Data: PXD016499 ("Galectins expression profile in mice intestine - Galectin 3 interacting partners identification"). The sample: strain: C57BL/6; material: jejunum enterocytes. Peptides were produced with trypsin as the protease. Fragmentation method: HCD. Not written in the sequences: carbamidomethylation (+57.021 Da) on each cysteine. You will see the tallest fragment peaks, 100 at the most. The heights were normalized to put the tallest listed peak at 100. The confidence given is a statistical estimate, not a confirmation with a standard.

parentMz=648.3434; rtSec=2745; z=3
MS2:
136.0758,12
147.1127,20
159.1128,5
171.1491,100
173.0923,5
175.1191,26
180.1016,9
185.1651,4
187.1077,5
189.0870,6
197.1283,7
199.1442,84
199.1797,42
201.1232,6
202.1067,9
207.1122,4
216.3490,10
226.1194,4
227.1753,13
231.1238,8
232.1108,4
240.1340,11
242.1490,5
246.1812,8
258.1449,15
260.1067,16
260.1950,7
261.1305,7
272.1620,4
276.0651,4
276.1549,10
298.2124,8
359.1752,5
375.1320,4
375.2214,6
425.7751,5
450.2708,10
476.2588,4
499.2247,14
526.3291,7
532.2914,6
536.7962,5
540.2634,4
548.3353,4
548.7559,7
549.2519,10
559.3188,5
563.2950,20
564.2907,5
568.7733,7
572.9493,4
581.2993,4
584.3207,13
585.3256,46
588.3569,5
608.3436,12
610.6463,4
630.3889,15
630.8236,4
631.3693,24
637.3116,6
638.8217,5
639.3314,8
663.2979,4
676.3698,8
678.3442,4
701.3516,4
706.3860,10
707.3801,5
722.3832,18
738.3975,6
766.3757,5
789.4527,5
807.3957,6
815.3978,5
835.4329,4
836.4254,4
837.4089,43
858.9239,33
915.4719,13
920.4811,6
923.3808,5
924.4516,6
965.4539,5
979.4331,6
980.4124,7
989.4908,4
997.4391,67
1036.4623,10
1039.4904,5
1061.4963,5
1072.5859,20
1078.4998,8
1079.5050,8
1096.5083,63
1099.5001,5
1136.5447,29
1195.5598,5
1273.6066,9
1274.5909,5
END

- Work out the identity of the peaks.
  147.1127 y1+ +K
276.1549 y2+ +E
375.2214 y3+ +V
738.3975 y6+ +SLY
924.4516 y8+ +AD
1039.4904 y9+ +D
1136.5447 y10+ +P
568.7733 y10++
1273.6066 y11+ +H
637.3116 y11++
701.3516 y12++ +K
815.3978 y14++ +VE
858.9239 y15++ +S
572.9493 y15+++
915.4719 y16++ +L
610.6463 y16+++
227.1753 b2+ +IL
258.1449 y2-H2O+
261.1305 y4-NH3++
789.4527 b7-H2O+
1072.5859 b10-H2O+
536.7962 b10-H2O++
199.1797 a2+
136.0758 imm Y

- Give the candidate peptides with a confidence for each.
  {"ILSVEKHPDADSLYVEK": "confident, 99%"}
Probable co-eluting peptide: VVVCDNGTGFVK [z=2] - b2+ 199.1442, y2+ 246.1812, b3+ 298.2124, y4+ 450.2708, y6+ 608.3436, y7+ 722.3832, y8+ 837.4089, y9+ 997.4391, y10+ 1096.5083